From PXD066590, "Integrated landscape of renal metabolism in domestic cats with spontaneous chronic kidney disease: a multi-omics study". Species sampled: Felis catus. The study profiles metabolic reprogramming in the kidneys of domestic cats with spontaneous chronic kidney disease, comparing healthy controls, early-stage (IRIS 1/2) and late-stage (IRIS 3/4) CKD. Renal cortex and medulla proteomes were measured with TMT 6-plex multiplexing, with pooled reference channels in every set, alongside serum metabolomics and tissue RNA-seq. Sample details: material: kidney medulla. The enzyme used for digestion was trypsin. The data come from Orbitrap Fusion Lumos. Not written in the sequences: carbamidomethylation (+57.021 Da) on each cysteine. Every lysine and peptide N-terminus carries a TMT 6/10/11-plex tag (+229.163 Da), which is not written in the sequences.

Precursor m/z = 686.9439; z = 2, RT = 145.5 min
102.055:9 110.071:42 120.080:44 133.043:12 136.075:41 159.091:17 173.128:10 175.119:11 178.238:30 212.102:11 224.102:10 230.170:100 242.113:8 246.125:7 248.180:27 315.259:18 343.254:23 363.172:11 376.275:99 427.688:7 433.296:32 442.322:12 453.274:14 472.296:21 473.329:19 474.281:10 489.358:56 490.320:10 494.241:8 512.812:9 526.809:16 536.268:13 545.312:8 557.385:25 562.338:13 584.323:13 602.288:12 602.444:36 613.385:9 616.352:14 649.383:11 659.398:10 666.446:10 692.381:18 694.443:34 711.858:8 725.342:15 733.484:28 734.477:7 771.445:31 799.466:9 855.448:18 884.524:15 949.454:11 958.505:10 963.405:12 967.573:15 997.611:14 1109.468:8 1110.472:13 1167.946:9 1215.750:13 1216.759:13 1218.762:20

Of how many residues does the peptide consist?
It has 8 residues.

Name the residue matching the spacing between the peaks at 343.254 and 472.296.
The separation is 129.042, consistent with glutamate (E) at residue mass 129.043.

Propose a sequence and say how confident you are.
LELADLLK
Estimated confidence: very strong

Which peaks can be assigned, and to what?
- Imm-E, 102.055
- whole tag, 230.170
- a1, 315.259
- b1, 343.254
- y1, 376.275
- b2, 472.296
- y2, 489.358
- a3, 557.385
- y3, 602.444
- b5, 771.445
- b6, 884.524
- b7, 997.611